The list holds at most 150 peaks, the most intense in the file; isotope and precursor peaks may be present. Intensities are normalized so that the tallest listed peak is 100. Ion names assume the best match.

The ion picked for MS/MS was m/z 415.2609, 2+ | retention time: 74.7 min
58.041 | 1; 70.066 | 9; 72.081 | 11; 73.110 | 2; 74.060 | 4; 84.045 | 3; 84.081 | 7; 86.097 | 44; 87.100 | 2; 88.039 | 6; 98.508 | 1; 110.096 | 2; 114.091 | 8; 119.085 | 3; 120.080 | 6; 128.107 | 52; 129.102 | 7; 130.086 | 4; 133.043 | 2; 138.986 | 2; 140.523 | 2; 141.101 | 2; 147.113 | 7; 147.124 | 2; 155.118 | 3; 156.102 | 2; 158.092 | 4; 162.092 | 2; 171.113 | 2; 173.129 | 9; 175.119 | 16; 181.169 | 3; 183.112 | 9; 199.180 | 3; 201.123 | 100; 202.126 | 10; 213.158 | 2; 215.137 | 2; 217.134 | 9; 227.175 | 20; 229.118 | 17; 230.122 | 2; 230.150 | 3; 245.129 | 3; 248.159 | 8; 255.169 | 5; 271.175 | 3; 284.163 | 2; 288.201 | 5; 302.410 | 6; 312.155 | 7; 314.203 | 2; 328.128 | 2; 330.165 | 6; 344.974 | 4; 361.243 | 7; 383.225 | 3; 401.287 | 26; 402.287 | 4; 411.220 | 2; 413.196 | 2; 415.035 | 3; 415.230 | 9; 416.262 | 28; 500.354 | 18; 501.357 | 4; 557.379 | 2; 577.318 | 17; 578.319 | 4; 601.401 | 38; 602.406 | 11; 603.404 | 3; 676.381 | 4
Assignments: 201.123 is b2, 86.097 is imm L/I, 401.287 is y3, 227.175 is int(IL), 500.354 is y4, 229.118 is int(EV), 175.119 is y1, 72.081 is imm V, 202.126 is b2+i, 183.112 is b2-H2O, 173.129 is a2, 312.155 is b3-H2O, 330.165 is b3, 288.201 is y2, 402.287 is y3+i, 158.092 is y1-NH3, 501.357 is y4+i, 84.045 is imm E-H2O, 271.175 is y2-NH3, 199.180 is int(IL-CO), 411.220 is b4-H2O, 87.100 is imm L/I+i, 230.122 is int(EV)+i, 213.158 is int(VI)
Peptide call: SLEVILR 0.75

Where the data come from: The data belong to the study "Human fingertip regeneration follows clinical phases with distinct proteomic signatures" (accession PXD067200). The sample is from Homo sapiens. The enzyme used for digestion was trypsin. Mass spectrometer: Q Exactive HF.